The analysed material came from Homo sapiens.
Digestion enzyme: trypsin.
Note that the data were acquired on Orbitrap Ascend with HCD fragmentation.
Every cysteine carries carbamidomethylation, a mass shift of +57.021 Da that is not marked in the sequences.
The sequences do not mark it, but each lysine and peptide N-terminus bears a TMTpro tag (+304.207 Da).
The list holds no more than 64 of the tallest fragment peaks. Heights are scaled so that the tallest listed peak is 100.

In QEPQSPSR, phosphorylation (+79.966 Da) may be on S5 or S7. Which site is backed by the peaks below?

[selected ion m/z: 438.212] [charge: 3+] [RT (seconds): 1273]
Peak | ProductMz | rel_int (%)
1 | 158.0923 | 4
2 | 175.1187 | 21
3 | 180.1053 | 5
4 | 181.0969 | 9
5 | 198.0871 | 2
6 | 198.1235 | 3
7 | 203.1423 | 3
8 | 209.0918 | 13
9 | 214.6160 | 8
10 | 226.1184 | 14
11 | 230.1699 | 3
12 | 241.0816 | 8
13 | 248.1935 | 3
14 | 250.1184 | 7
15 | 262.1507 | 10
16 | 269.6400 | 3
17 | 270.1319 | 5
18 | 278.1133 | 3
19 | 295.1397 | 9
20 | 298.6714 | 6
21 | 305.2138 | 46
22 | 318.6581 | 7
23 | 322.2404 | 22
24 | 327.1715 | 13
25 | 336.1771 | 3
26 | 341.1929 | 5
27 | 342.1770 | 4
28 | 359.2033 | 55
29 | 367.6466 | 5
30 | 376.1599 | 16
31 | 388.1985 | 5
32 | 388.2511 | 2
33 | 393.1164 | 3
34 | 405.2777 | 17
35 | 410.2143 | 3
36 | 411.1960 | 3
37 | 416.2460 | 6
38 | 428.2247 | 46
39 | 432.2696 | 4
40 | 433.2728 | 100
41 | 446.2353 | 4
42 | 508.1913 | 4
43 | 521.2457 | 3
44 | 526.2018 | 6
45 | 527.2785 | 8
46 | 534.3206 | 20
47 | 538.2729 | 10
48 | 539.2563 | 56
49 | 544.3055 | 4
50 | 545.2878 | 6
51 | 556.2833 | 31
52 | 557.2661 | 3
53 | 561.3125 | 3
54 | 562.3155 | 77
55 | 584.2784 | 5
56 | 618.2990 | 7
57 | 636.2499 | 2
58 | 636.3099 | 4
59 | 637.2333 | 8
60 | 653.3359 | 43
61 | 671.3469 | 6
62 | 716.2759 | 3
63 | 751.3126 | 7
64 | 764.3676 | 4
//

The evidence from y3^2+ at 180.1053, y2 at 262.1507 and y3 at 359.2033 fits S5 and not S7. The site is S5, and the peptide is written QEPQS[+79.9663]PSR.

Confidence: 99%
Peak identities: [(433.2728, "b1"), (562.3155, "b2"), (359.2033, "y3"), (305.2138, "whole tag"), (428.2247, "y4-H3PO4"), (653.3359, "y6-H3PO4"), (556.2833, "y5-H3PO4"), (175.1187, "y1"), (534.3206, "a2"), (405.2777, "a1"), (376.1599, "y6^2+"), (226.1184, "PQ internal"), (327.1715, "y6-H3PO4^2+"), (262.1507, "y2"), (637.2333, "y5-NH3"), (214.6160, "y4-H3PO4^2+"), (751.3126, "y6"), (526.2018, "y4"), (545.2878, "b2-NH3"), (367.6466, "y6-NH3^2+"), (180.1053, "y3^2+"), (341.1929, "y3-H2O"), (158.0923, "y1-NH3"), (508.1913, "y4-H2O"), (544.3055, "b2-H2O"), (342.1770, "y3-NH3"), (393.1164, "PQS[+79.9663] internal"), (198.1235, "PQ-CO internal"), (636.2499, "y5-H2O")]